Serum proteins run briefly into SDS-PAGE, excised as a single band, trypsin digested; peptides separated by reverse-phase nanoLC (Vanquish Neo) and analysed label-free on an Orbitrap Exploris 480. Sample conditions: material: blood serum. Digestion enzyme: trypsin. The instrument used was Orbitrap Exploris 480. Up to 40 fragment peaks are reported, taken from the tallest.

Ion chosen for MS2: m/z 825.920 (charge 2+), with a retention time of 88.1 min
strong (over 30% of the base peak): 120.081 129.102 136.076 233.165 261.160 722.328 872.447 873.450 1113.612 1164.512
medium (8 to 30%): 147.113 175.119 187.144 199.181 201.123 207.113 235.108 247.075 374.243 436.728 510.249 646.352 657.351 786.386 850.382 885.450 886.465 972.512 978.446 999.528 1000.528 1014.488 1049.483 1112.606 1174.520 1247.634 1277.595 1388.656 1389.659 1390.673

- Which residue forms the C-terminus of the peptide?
  R (arginine).

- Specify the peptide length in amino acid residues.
  14 residues in total.

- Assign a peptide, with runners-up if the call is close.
  FLILN[Deamidated]AQQPDGMFR
Confidence: firm, 99%

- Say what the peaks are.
  175.119: y_1; 510.249: y_4; 722.328: y_6; 850.382: y_7; 978.446: y_8; 1049.483: y_9; 1164.512: y_10; 1277.595: y_11; 1390.673: y_12; 261.160: b_2; 374.243: b_3; 233.165: a_2; 120.081: immonium F

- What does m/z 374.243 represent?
  m/z 374.243 corresponds to b_3, i.e. the first 3 residues (FLI), charge 1+.

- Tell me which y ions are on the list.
  y1, y4, y6, y7, y8, y9, y10, y11 and y12.

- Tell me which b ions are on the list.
  b2 and b3.

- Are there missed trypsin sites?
  It has none.